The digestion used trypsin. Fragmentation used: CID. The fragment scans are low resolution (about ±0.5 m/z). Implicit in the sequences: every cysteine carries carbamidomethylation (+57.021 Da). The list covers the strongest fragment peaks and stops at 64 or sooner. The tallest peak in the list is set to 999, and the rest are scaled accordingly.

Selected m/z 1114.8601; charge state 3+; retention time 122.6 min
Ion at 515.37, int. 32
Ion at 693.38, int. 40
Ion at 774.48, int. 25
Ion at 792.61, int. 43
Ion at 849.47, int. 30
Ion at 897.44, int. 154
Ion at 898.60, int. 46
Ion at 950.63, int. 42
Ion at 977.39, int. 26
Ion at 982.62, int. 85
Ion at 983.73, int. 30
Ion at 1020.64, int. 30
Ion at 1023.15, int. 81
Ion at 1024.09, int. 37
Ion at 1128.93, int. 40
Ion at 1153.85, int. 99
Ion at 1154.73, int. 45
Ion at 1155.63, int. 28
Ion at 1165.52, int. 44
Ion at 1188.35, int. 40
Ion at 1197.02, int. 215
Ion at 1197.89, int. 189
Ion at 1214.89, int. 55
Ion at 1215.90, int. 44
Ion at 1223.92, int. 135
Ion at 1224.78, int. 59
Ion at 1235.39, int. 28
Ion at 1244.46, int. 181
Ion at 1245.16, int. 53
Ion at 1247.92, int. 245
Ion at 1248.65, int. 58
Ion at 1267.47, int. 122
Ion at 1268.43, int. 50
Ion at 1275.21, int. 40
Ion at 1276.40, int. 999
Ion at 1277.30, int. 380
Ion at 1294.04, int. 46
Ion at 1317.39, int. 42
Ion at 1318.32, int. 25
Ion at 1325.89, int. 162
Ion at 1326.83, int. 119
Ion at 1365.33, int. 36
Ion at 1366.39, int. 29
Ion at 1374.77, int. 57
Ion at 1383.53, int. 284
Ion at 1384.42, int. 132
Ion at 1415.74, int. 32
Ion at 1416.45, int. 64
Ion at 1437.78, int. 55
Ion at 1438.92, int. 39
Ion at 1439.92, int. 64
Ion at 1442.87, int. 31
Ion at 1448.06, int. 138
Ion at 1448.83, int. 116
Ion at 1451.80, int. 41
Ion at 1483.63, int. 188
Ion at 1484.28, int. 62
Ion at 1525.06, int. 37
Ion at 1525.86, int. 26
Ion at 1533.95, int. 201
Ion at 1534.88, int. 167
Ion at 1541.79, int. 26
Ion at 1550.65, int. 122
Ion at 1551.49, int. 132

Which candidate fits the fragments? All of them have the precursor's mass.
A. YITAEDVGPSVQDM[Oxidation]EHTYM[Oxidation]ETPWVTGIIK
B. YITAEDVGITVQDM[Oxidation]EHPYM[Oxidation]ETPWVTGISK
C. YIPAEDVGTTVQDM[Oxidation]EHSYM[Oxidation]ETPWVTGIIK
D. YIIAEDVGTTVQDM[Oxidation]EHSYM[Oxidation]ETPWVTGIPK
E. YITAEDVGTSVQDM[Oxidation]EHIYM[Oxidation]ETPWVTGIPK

Option E. Ion types: b and y; matched: 13 for A, 12 for B, 4 for C, 8 for D and 20 for E.

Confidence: secure, 99%
Peak annotations:
y22^2 1276.40
y24^2 1383.53
y21^2 1247.92
y20^2 1197.02
y27^2 1533.95
y26^2 1483.63
y23^2 1325.89
y8 897.44
y25^2 1448.06
b21^2 1223.92
y13 or b27^2 1550.65
y19^2 1153.85
y16^2 982.62
y27^3 1023.15
y12 1437.78
y8 iso1 898.60
b9 950.63
b6 693.38
y12 iso1 1438.92
b23^2 1365.33
y5 515.37
b8 849.47